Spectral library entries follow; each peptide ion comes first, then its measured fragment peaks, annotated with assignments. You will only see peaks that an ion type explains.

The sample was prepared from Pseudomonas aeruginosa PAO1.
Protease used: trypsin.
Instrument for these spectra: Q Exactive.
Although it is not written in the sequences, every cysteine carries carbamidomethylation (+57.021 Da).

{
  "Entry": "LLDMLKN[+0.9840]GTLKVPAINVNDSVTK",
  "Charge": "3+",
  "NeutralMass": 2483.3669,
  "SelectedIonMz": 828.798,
  "mz_array": [199.180, 227.174, 248.160, 342.202, 360.158, 434.261, 473.242, 579.311, 586.329, 614.855, 655.378, 663.329, 664.389, 876.437, 950.029, 950.536, 987.518, 989.520, 1060.565, 1082.583, 1100.598, 1101.598, 1157.614, 1228.698, 1256.683, 1309.745, 1327.763],
  "intensity_array": [18, 8, 8, 21, 6, 6, 10, 36, 7, 5, 14, 8, 24, 17, 6, 9, 6, 13, 12, 6, 14, 16, 100, 9, 9, 9, 17],
  "ann": ["a2", "b2", "y2", "b3", "internal-LDM", "y4", "b4", "y11^2", "b5", "b11^2", "b12-H2O^2", "y6", "b12^2", "y8", "y18^2", "y18^2 iso1", "b9", "y9", "y10", "b10-H2O", "b10", "b10 iso1", "y11", "b11", "y12", "b12-H2O", "b12"]
}
Certainty: probable